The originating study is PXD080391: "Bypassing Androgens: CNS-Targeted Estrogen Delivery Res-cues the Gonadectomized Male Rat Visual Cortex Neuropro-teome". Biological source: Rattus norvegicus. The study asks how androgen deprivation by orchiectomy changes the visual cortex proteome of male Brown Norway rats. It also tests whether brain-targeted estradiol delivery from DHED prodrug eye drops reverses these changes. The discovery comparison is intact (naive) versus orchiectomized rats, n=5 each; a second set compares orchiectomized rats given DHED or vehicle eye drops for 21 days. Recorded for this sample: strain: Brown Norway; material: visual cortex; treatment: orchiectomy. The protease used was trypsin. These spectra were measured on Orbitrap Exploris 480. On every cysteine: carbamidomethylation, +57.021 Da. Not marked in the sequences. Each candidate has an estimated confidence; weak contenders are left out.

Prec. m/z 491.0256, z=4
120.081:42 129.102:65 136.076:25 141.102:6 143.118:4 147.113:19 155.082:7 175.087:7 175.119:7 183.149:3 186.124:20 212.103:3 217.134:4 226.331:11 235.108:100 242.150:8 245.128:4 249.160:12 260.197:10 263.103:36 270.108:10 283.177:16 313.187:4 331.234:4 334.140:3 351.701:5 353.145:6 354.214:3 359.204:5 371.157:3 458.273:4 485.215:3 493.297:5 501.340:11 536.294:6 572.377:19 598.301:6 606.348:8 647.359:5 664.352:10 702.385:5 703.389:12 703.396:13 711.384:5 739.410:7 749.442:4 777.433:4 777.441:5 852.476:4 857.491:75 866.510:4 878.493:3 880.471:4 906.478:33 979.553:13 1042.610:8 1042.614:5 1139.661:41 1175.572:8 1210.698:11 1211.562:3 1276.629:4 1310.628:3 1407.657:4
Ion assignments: {"147.113": "y1 +K", "260.197": "y2 +L", "331.234": "y3 +A", "501.340": "y5 +GL", "572.377": "y6 +A", "536.294": "b4", "664.352": "b5 +Q", "777.433": "b6 +L", "906.478": "b7 +E", "1175.572": "b10 +PGD", "1276.629": "b11 +T", "129.102": "y1-H2O", "749.442": "a6"}
Ranked matches:
- RLEHQLEPGDTLAGLALK | almost certain
Mods: none | Formula: C86H145N25O27 | Calculated monoisotopic mass: 1960.0742 Da | Intensity explained: 24% | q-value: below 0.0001 | From protein: LysM and putative peptidoglycan-binding domain-containing protein 1 (Lysmd1, Q5HZA4) | Position in protein: 39-56 | Taxon: Rattus norvegicus | Observed mass: 1960.073 Da
Likely co-fragmented peptide: DFAPGKPLNCIIK, charge 3, m/z 491.60; its peaks: b2 263.103, b3 334.140, y5 647.359, y7 857.491, y9 1042.610, y10 1139.661, y11 1210.698